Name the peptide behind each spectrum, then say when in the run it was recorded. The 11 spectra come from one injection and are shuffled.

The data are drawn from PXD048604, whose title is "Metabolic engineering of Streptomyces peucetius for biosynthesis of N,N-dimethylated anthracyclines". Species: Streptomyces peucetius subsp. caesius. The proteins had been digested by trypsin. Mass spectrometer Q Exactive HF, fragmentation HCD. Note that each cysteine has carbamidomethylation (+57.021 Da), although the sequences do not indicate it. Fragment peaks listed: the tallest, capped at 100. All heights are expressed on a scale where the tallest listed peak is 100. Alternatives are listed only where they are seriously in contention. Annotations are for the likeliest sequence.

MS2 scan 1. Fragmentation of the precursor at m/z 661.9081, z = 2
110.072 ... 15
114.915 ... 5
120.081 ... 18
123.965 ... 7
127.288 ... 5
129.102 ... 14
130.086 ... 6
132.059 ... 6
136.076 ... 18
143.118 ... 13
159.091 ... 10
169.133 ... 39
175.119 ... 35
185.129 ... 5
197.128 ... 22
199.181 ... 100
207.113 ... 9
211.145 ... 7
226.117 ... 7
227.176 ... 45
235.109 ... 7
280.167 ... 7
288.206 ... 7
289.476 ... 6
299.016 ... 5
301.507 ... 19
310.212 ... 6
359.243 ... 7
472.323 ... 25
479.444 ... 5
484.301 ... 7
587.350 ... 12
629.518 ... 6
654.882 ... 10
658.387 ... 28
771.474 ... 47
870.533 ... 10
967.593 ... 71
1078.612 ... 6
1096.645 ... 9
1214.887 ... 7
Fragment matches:
m/z 175.119: y1
m/z 288.206: y2
m/z 359.243: y3
m/z 472.323: y4
m/z 587.350: y5
m/z 658.387: y6
m/z 771.474: y7
m/z 870.533: y8
m/z 967.593: y9
m/z 484.301: y9^2
m/z 1096.645: y10
m/z 227.176: b2
m/z 1078.612: y10-18
m/z 199.181: a2
m/z 169.133: PV-28 internal
m/z 185.129: LA internal
m/z 197.128: PV internal
m/z 310.212: PVL internal
Ranked matches:
1. LLEPVLADLAIR, secure, 99%
RT: 64.8 min

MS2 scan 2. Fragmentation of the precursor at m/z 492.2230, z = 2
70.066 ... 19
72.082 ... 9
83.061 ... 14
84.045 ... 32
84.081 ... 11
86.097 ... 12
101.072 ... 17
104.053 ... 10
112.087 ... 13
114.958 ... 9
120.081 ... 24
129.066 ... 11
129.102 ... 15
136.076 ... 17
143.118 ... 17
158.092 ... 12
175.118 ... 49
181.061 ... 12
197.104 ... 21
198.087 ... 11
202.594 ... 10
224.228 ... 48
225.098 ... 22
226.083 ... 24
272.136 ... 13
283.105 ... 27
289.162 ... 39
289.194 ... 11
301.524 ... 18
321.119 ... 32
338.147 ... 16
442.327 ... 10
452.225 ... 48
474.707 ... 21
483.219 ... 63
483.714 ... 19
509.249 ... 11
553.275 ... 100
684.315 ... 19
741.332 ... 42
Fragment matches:
m/z 175.118: y1
m/z 289.162: y2
m/z 452.225: y3
m/z 553.275: y4
m/z 684.315: y5
m/z 741.332: y6
m/z 158.092: y1-17
m/z 225.098: b2-18
m/z 226.083: b2-17
m/z 283.105: b3-17
m/z 101.072: a1
m/z 272.136: a3
m/z 483.219: precursor-18^2
m/z 483.714: precursor-17^2
m/z 84.045: immonium Q-17
m/z 104.053: immonium M
m/z 112.087: immonium R-17
m/z 136.076: immonium Y
Ranked matches:
1. QNGMTYNR, secure, 99%
RT: 18.5 min

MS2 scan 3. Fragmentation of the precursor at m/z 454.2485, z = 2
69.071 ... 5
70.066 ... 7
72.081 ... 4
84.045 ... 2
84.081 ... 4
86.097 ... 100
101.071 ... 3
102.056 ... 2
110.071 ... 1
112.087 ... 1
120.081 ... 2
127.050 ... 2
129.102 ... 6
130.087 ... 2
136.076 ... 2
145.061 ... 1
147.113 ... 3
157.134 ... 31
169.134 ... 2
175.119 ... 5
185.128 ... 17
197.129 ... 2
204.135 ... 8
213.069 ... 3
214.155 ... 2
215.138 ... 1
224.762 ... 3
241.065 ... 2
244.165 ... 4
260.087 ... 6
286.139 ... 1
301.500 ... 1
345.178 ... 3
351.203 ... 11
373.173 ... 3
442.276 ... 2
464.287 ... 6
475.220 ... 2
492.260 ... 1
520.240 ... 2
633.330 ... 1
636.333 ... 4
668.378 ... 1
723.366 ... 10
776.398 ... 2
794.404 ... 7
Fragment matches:
m/z 147.113: y1
m/z 204.135: y2
m/z 351.203: y3
m/z 464.287: y4
m/z 636.333: y6
m/z 723.366: y7
m/z 794.404: y8
m/z 185.128: b2
m/z 129.102: y1-18
m/z 130.087: y1-17
m/z 776.398: y8-18
m/z 157.134: a2
m/z 244.165: a3
m/z 127.050: SG-18 internal
m/z 145.061: SG internal
m/z 260.087: SGD internal
m/z 286.139: GDL internal
m/z 373.173: SGDL internal
m/z 84.081: immonium K-17
m/z 86.097: immonium L/I
m/z 120.081: immonium F
Ranked matches:
1. IASGDLFGK, secure, 99%
RT: 36.4 min

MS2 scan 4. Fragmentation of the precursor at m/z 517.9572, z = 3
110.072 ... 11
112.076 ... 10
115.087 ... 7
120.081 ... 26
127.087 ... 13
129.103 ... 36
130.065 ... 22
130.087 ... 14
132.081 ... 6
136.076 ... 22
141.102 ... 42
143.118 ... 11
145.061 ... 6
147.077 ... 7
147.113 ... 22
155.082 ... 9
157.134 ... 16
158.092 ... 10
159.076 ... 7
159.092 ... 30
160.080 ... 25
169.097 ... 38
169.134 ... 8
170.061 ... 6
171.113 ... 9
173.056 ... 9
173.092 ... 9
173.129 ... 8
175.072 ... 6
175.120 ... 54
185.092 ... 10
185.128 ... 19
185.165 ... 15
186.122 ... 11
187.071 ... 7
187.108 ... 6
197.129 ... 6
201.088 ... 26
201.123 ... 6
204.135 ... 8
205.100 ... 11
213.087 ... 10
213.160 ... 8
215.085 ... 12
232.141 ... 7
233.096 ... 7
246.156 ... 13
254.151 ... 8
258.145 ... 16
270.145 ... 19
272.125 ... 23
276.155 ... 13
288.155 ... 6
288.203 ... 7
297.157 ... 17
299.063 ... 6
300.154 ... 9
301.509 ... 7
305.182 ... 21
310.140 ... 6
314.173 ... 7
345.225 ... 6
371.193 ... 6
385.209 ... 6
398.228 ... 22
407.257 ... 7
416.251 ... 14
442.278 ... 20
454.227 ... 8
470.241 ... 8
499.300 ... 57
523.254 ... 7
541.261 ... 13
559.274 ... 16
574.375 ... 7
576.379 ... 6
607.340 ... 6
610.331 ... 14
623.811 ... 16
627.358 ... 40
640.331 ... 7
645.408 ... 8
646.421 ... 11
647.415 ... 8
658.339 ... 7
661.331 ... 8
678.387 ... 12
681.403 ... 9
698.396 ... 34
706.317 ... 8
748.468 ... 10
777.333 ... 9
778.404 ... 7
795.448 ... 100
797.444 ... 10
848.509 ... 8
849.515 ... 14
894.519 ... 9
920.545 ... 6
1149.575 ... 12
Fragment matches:
m/z 175.120: y1
m/z 246.156: y2
m/z 345.225: y3
m/z 442.278: y4
m/z 499.300: y5
m/z 627.358: y6
m/z 698.396: y7
m/z 795.448: y8
m/z 398.228: y8^2
m/z 894.519: y9
m/z 175.072: b2
m/z 288.155: b3
m/z 559.274: b6
m/z 658.339: b7
m/z 158.092: y1-17
m/z 610.331: y6-17
m/z 270.145: b3-18
m/z 541.261: b6-18
m/z 640.331: b7-18
m/z 147.077: a2
m/z 254.151: GPV internal
m/z 272.125: AEA internal
m/z 297.157: PAQ internal
m/z 300.154: EAV internal
m/z 314.173: LAE internal
m/z 371.193: AEAV internal
m/z 385.209: LAEA internal
Ranked matches:
1. SSLAEAVVPAQGPVAR, secure, 99%
RT: 40.3 min

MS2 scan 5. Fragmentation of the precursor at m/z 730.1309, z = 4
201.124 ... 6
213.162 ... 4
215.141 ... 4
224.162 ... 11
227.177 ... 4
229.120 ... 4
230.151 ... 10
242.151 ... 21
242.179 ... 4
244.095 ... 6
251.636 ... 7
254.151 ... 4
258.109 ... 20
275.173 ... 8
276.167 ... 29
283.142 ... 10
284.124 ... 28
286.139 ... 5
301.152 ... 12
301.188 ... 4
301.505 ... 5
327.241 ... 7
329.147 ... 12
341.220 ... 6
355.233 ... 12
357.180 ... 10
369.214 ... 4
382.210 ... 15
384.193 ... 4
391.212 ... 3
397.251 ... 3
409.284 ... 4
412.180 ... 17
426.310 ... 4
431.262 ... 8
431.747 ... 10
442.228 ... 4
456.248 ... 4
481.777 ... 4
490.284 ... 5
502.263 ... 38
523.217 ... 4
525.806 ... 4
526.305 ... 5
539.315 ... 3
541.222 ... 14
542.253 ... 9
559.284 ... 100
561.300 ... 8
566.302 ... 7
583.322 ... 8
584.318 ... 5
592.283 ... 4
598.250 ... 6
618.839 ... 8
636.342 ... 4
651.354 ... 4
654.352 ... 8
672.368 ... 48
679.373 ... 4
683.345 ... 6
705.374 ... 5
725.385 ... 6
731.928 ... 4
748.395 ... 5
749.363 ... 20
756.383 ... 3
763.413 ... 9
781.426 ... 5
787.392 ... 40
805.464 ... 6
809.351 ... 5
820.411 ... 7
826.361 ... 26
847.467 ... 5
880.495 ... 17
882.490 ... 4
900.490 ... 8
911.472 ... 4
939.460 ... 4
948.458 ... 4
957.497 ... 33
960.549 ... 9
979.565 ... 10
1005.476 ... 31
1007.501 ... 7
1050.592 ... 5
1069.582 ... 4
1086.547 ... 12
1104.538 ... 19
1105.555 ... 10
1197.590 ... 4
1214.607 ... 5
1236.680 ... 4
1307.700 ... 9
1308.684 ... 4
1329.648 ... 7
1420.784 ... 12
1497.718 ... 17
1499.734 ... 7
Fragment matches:
m/z 276.167: y2
m/z 502.263: y4
m/z 251.636: y4^2
m/z 559.284: y5
m/z 672.368: y6
m/z 787.392: y7
m/z 900.490: y8
m/z 957.497: y9
m/z 1086.547: y10
m/z 1214.607: y11
m/z 1329.648: y12
m/z 1497.718: y14
m/z 749.363: y14^2
m/z 230.151: b2
m/z 301.188: b3
m/z 583.322: b6
m/z 781.426: b8
m/z 391.212: b8^2
m/z 880.495: b9
m/z 979.565: b10
m/z 490.284: b10^2
m/z 1050.592: b11
m/z 525.806: b11^2
m/z 1236.680: b13
m/z 618.839: b13^2
m/z 1307.700: b14
m/z 654.352: b14^2
m/z 1420.784: b15
m/z 542.253: y5-17
m/z 442.228: y8-17^2
m/z 1197.590: y11-17
m/z 566.302: b6-17
m/z 763.413: b8-18
m/z 382.210: b8-18^2
m/z 431.747: b9-18^2
m/z 481.777: b10-17^2
m/z 201.124: TV internal
m/z 229.120: LD internal
m/z 244.095: DQ internal
m/z 258.109: QE internal
m/z 283.142: PAN internal
m/z 284.124: PAD internal
m/z 286.139: GLD internal
m/z 329.147: AADA internal
m/z 341.220: VVAA internal
m/z 357.180: VAAD internal
m/z 598.250: PADQEG internal
m/z 526.305: b11^2 isotope
Ranked matches:
1. TKAPANPTVVAADAIPADQEGLDIGPETR, secure, 99%
Likely co-fragmented peptide: AGLLVGQDLQASMR, 2+, precursor 729.89. Ions: b3 242.151, b4 355.233, y6 705.374, y8 948.458, y9 1005.476
RT: 48.7 min

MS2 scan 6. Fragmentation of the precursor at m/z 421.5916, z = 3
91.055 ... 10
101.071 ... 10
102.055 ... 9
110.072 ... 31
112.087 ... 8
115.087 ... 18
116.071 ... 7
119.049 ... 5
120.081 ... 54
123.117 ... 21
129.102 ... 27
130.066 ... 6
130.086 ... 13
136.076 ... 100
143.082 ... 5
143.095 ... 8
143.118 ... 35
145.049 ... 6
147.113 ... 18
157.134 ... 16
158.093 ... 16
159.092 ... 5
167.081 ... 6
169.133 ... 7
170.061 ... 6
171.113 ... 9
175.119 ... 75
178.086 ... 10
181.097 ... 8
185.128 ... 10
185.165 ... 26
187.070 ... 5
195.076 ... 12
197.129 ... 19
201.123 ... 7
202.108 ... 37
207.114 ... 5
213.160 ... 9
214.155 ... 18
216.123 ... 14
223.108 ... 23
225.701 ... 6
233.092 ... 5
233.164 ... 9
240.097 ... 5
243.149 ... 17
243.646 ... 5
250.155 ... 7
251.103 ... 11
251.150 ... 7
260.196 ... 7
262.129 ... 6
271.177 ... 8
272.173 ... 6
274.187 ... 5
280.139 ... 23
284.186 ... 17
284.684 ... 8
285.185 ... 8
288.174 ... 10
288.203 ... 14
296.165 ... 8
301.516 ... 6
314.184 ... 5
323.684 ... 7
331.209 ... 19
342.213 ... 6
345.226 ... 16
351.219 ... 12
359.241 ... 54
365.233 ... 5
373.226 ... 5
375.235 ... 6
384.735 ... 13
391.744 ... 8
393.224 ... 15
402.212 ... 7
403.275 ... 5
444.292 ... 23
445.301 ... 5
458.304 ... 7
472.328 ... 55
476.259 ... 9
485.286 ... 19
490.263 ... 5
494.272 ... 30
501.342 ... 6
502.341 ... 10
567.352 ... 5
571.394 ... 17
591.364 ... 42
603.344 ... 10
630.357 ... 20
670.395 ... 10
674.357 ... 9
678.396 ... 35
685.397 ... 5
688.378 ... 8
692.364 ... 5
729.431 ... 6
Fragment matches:
m/z 175.119: y1
m/z 288.203: y2
m/z 359.241: y3
m/z 472.328: y4
m/z 571.394: y5
m/z 143.082: b2
m/z 280.139: b3
m/z 393.224: b4
m/z 494.272: b5
m/z 296.165: b6^2
m/z 692.364: b7
m/z 158.093: y1-17
m/z 271.177: y2-17
m/z 342.213: y3-17
m/z 262.129: b3-18
m/z 476.259: b5-18
m/z 674.357: b7-18
m/z 115.087: a2
m/z 365.233: a4
m/z 110.072: immonium H
m/z 112.087: immonium R-17
Ranked matches:
1. AAHITPTVIALR, secure, 99%
Likely co-fragmented peptide: YSFIGVR, 2+, precursor 421.23. Ions: b2 251.103, y2 274.187, y3 331.209, y4 444.292, y5 591.364, y6 678.396
RT: 40.7 min

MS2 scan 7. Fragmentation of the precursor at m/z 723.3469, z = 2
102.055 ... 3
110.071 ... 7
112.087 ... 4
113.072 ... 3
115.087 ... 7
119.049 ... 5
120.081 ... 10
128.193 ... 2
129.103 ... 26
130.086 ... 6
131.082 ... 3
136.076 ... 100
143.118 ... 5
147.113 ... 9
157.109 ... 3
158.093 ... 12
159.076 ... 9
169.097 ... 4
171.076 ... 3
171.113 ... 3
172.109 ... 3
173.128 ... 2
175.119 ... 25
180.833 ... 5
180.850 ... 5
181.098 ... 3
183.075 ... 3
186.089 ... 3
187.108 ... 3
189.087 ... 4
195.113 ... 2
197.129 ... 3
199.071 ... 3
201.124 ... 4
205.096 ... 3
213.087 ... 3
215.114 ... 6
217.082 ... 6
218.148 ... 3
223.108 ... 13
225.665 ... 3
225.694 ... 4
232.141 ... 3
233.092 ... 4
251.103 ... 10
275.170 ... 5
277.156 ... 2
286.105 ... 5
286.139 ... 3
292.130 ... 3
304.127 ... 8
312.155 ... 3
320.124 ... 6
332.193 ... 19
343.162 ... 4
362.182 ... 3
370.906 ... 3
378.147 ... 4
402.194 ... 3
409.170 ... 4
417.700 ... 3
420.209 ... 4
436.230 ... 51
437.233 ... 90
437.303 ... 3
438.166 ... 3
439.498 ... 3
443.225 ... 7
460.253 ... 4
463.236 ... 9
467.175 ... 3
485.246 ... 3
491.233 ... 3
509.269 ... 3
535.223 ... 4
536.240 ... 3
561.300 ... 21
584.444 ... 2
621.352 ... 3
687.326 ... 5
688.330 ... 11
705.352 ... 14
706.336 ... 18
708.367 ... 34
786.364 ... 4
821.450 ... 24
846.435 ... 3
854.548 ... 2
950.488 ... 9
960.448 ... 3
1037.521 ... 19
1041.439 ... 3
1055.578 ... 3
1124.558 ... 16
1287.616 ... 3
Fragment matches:
m/z 147.113: y1
m/z 218.148: y2
m/z 275.170: y3
m/z 332.193: y4
m/z 460.253: y5
m/z 561.300: y6
m/z 708.367: y7
m/z 821.450: y8
m/z 950.488: y9
m/z 1037.521: y10
m/z 1124.558: y11
m/z 1287.616: y12
m/z 159.076: b2
m/z 409.170: b4
m/z 129.103: y1-18
m/z 130.086: y1-17
m/z 201.124: y2-17
m/z 443.225: y5-17
m/z 304.127: b3-18
m/z 131.082: a2
m/z 186.089: GGA internal
m/z 467.175: YSSE internal
m/z 102.055: immonium E
m/z 120.081: immonium F
m/z 136.076: immonium Y
Ranked matches:
1. ASYSSEIFTQGGAK, probable, 90%
RT: 36.3 min

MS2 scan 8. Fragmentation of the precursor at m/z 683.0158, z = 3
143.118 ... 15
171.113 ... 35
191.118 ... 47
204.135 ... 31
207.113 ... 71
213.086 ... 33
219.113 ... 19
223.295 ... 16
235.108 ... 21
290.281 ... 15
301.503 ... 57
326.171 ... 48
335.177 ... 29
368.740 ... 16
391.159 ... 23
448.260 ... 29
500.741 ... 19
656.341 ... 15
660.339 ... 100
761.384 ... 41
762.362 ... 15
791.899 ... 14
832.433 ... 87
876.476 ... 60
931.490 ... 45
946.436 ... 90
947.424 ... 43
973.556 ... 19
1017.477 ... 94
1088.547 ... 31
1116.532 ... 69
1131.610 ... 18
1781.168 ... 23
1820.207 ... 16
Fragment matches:
m/z 204.135: y2
m/z 335.177: y3
m/z 448.260: y4
m/z 660.339: y6
m/z 761.384: y7
m/z 832.433: y8
m/z 931.490: y9
m/z 946.436: b8
m/z 1017.477: b9
m/z 1116.532: b10
m/z 1088.547: a10
m/z 143.118: AV-28 internal
m/z 171.113: AV internal
m/z 213.086: PD internal
m/z 326.171: PDL internal
m/z 391.159: NEF internal
Ranked matches:
1. GNRLNEFDAVVATPDLMGK, secure, 99%
RT: 52.5 min

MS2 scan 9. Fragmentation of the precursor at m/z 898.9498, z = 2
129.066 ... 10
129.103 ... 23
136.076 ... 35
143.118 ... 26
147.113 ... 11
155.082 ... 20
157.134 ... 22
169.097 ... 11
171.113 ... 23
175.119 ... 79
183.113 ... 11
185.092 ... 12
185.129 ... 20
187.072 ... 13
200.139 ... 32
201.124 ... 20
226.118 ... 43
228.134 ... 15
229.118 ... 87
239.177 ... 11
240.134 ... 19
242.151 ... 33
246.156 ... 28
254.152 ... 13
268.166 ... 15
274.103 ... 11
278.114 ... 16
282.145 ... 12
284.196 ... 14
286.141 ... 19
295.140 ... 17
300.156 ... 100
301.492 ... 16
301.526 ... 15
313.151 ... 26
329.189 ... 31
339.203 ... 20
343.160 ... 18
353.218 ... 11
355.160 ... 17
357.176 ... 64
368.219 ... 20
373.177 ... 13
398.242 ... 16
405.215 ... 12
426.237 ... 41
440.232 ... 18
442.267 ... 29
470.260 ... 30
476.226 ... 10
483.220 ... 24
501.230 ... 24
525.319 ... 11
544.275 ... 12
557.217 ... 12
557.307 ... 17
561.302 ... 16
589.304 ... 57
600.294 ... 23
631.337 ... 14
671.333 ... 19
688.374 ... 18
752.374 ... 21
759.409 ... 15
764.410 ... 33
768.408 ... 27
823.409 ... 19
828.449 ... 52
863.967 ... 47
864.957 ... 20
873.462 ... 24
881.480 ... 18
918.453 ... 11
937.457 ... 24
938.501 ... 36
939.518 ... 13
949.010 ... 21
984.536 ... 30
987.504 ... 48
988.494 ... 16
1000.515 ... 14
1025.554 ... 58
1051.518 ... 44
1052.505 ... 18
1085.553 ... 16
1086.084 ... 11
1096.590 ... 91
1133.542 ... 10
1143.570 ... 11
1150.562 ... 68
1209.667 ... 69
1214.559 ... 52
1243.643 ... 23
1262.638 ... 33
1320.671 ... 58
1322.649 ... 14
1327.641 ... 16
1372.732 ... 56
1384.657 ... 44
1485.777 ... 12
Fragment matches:
m/z 175.119: y1
m/z 329.189: y3
m/z 476.226: y4
m/z 589.304: y5
m/z 752.374: y6
m/z 823.409: y7
m/z 937.457: y8
m/z 1051.518: y9
m/z 1214.559: y10
m/z 1327.641: y11
m/z 1384.657: y12
m/z 229.118: b2
m/z 300.156: b3
m/z 470.260: b5
m/z 688.374: y6-64
m/z 759.409: y7-64
m/z 987.504: y9-64
m/z 1150.562: y10-64
m/z 1320.671: y12-64
m/z 282.145: b3-18
m/z 201.124: a2
m/z 442.267: a5
m/z 242.151: ALG internal
m/z 284.196: LGL internal
m/z 357.176: DALG internal
m/z 136.076: immonium Y
Ranked matches:
1. IDALGLYNNAYLM(+15.99)GPR, probable, 90%
RT: 54.3 min

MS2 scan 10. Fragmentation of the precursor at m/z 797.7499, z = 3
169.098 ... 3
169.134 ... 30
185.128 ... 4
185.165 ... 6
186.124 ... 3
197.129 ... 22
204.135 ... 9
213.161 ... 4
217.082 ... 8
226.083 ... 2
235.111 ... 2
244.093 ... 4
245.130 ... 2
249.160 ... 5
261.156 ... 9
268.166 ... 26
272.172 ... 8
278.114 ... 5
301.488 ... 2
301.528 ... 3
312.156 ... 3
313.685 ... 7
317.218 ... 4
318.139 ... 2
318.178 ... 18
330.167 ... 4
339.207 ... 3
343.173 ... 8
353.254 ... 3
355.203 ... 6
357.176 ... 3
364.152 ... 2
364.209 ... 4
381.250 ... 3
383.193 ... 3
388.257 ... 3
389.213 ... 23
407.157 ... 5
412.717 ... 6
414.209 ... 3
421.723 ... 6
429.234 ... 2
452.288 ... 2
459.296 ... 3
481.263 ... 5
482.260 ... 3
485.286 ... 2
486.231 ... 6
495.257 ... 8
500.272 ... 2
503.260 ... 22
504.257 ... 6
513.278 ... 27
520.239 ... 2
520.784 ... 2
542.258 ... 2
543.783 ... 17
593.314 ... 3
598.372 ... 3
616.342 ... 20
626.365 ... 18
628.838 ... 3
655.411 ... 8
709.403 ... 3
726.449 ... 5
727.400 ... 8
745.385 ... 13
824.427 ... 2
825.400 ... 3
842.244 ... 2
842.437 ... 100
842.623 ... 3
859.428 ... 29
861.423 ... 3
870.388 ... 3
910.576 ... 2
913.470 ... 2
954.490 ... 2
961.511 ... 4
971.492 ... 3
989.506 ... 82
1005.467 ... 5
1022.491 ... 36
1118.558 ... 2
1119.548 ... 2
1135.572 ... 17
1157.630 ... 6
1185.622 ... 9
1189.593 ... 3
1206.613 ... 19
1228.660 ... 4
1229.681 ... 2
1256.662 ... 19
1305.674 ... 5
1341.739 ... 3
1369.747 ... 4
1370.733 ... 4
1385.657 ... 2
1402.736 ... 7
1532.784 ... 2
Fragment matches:
m/z 204.135: y2
m/z 261.156: y3
m/z 318.178: y4
m/z 389.213: y5
m/z 503.260: y6
m/z 616.342: y7
m/z 745.385: y8
m/z 859.428: y9
m/z 1022.491: y10
m/z 1135.572: y11
m/z 1206.613: y12
m/z 1305.674: y13
m/z 1402.736: y14
m/z 343.173: b3
m/z 414.209: b4
m/z 513.278: b5
m/z 626.365: b6
m/z 313.685: b6^2
m/z 364.209: b7^2
m/z 842.437: b8
m/z 421.723: b8^2
m/z 989.506: b9
m/z 495.257: b9^2
m/z 543.783: b10^2
m/z 1185.622: b11
m/z 593.314: b11^2
m/z 1256.662: b12
m/z 628.838: b12^2
m/z 1369.747: b13
m/z 186.124: y2-18
m/z 486.231: y6-17
m/z 1005.467: y10-17
m/z 1118.558: y11-17
m/z 1189.593: y12-17
m/z 709.403: b7-18
m/z 355.203: b7-18^2
m/z 824.427: b8-18
m/z 412.717: b8-18^2
m/z 971.492: b9-18
m/z 485.286: a5
m/z 598.372: a6
m/z 961.511: a9
m/z 1157.630: a11
m/z 169.134: PV-28 internal
m/z 185.128: AL internal
m/z 185.165: VI-28 internal
m/z 197.129: PV internal
m/z 213.161: VI internal
m/z 217.082: TD internal
m/z 226.083: NE-18 internal
m/z 244.093: NE internal
m/z 245.130: FP internal
m/z 268.166: PVA internal
m/z 278.114: YN internal
m/z 312.156: ITD-18 internal
m/z 330.167: ITD internal
m/z 357.176: NEL internal
m/z 364.152: TDF internal
m/z 381.250: PVAL internal
m/z 407.157: YNE internal
m/z 429.234: VITD internal
m/z 520.239: LYNE internal
Ranked matches:
1. RADAVITDFPVALYNELNAGGGK, secure, 99%
RT: 64.9 min

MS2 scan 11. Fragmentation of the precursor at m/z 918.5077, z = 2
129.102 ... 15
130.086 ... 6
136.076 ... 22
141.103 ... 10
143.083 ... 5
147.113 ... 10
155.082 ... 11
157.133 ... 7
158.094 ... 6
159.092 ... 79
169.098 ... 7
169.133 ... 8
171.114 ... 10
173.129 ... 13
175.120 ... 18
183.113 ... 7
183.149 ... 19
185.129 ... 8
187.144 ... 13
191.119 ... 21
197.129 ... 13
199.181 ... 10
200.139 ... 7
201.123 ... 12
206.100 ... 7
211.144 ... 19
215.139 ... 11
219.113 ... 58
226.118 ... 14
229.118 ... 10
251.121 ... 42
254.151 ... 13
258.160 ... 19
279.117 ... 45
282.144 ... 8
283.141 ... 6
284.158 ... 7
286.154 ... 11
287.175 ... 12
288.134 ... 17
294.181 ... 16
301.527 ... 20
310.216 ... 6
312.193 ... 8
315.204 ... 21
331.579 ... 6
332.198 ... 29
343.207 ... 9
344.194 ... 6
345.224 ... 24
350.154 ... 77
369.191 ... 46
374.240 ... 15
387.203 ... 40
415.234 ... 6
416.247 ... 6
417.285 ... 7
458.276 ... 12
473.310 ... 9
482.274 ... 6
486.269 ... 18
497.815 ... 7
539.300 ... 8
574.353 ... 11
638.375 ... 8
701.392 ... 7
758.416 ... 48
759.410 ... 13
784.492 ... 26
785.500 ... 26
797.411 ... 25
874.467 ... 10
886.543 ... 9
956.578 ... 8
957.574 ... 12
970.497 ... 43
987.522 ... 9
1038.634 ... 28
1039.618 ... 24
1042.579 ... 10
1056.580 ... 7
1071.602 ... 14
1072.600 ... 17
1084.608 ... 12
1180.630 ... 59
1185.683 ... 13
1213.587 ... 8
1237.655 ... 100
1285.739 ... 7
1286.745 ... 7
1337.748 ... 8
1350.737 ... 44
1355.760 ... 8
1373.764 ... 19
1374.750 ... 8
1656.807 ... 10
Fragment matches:
m/z 175.120: y1
m/z 345.224: y3
m/z 701.392: y7
m/z 758.416: y8
m/z 970.497: y10
m/z 1180.630: y12
m/z 1237.655: y13
m/z 1350.737: y14
m/z 201.123: b2
m/z 387.203: b3
m/z 486.269: b4
m/z 158.094: y1-17
m/z 183.113: b2-18
m/z 369.191: b3-18
m/z 173.129: a2
m/z 458.276: a4
m/z 159.092: immonium W
Ranked matches:
1. VTWVLGPLPDGLAGDVAR, secure, 99%
RT: 65.3 min